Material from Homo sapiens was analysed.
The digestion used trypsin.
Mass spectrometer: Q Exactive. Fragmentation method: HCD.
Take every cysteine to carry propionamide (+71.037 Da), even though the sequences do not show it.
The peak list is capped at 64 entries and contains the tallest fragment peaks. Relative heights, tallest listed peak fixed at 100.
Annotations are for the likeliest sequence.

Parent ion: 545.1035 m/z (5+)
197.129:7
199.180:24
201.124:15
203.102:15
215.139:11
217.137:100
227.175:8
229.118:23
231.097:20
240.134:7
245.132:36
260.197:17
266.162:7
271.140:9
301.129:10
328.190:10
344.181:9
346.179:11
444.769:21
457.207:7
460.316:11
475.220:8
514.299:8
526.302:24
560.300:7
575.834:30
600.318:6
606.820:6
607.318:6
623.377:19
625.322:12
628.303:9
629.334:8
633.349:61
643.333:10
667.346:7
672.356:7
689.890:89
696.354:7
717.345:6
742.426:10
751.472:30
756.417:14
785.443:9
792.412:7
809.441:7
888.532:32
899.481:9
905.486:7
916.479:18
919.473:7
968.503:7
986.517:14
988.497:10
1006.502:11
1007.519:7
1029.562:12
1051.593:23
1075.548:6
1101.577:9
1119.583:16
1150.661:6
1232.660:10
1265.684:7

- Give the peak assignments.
  y(2) +IK	260.20
y(4) +SL	460.32
y(5) +Y	623.38
y(6) +K	751.47
y(7) +H	888.53
y(7)(2+)	444.77
y(8) +Y	1051.59
y(8)(2+)	526.30
y(9) +V	1150.66
y(9)(2+)	575.83
y(10) +D	1265.68
y(10)(2+)	633.35
y(11)(2+) +I	689.89
b(2) +ML	245.13
b(3) +T	346.18
b(4) +E	475.22
b(6) +LE	717.35
b(8) +KA	916.48
b(9) +L	1029.56
b(4)-H2O	457.21
b(11)-H2O(2+)	606.82
b(11)-NH3(2+)	607.32
a(2)	217.14
internal-LT-H2O	197.13
internal-II-CO	199.18
internal-SI	201.12
internal-TE-CO	203.10
internal-LT	215.14
internal-II	227.18
internal-ID	229.12
internal-TE	231.10
internal-HK	266.16
internal-YH	301.13
internal-LTE	344.18

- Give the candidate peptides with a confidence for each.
  MLTELEKALNSIIDVYHKYSLIK
How sure: firm, 99%

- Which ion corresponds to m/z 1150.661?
  The ion y(9) gives the peak at m/z 1150.661; it corresponds to the last 9 residues (VYHKYSLIK), charge 1+.

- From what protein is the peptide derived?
  Protein S100-A8 (S100A8, P05109), residues 1 to 23.

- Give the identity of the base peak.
  The signal at m/z 217.137 is annotated a(2): the first 2 residues (ML), charge 1+, minus CO.

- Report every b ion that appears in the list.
  b2, b3, b4, b6, b8 and b9.